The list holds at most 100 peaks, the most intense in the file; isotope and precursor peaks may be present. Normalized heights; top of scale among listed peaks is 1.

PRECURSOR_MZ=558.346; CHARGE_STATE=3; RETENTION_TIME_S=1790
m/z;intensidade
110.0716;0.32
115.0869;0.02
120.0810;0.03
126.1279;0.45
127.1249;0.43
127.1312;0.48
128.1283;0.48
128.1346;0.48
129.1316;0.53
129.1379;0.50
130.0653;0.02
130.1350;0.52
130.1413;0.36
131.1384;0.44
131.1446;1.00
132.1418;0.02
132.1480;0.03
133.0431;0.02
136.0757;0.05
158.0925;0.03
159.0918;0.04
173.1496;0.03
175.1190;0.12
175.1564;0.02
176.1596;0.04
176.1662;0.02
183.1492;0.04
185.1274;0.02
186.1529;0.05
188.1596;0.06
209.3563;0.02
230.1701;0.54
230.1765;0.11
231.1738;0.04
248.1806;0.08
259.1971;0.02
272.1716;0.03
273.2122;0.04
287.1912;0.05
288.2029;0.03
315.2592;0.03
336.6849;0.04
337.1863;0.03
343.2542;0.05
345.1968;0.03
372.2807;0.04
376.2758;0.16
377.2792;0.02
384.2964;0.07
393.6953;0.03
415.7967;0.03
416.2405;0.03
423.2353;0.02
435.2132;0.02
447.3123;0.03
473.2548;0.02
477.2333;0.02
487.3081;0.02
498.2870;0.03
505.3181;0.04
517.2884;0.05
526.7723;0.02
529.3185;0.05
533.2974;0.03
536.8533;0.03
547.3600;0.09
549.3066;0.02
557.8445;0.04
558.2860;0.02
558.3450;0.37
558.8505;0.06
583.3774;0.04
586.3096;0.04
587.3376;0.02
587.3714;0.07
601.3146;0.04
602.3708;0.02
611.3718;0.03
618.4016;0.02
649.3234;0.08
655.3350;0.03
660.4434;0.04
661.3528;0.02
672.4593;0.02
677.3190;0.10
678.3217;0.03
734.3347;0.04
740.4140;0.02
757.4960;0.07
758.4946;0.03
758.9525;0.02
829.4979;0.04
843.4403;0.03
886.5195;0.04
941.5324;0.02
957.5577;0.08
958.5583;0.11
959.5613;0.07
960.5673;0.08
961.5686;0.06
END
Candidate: (tmt)-DQQLEPK(tmt)K(tmt) (confidence 0.85)
PTMs: a TMT 6/10/11-plex tag on the N-terminus, a TMT 6/10/11-plex tag on K7 and a TMT 6/10/11-plex tag on K8
Formula: C66[13C]12H132N15[15N]3O21
Explained intensity: 67%
Bonds covered: 5 of 7
Species: Homo sapiens
What each peak is: y(1) 376.2758, y(3)²⁺ 415.7967, b(1) 345.1968, b(2) 473.2548, b(3) 601.3146, b(5) 843.4403, parent³⁺ 558.3450, cleaved tag 230.1701, reporter ion 126.1279, reporter ion 127.1249, reporter ion 127.1312, reporter ion 128.1283, reporter ion 128.1346, reporter ion 129.1316, reporter ion 129.1379, reporter ion 130.1350, reporter ion 130.1413, reporter ion 131.1384, reporter ion 131.1446, reporter ion 13C 132.1418, reporter ion 13C 132.1480, cleaved tag 13C 231.1738, y(1) 13C 377.2792

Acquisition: The sample derives from Homo sapiens. Experimental condition: run type: fraction series; material: cells; fraction: 4. enzyme=trypsin. Data were collected with HCD fragmentation on Q Exactive HF.